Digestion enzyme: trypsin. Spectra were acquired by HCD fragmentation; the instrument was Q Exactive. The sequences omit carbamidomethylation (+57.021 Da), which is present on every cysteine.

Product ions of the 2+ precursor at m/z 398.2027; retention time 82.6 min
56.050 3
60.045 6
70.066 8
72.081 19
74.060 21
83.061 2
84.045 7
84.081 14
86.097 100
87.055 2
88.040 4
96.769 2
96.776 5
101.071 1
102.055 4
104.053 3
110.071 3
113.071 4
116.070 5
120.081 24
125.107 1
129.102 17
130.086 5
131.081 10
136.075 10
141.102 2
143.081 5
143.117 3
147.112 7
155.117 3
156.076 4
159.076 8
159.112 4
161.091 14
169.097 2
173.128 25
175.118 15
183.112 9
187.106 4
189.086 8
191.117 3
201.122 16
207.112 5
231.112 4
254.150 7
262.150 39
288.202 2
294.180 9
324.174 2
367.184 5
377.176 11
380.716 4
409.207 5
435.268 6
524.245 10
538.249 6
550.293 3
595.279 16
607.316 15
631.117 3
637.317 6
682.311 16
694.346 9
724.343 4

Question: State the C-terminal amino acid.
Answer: Arginine (R).

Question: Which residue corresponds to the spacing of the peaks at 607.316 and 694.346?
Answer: The residue matching the gap of 87.030 is serine (S), residue mass 87.032.

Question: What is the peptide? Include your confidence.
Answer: TSGDFIR
Conf.: very strong
Also possible: none

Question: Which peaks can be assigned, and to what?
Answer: 60.045 immonium S | 74.060 a1+ | 86.097 immonium L/I | 88.040 immonium D | 120.081 immonium F | 161.091 a2+ | 175.118 y1+ | 189.086 b2+ | 288.202 y2+ | 435.268 y3+ | 550.293 y4+ | 607.316 y5+ | 694.346 y6+

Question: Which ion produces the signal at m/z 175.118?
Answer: Identity of m/z 175.118: y1+ - the last residue (R), charge 1+.

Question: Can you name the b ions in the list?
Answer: b2.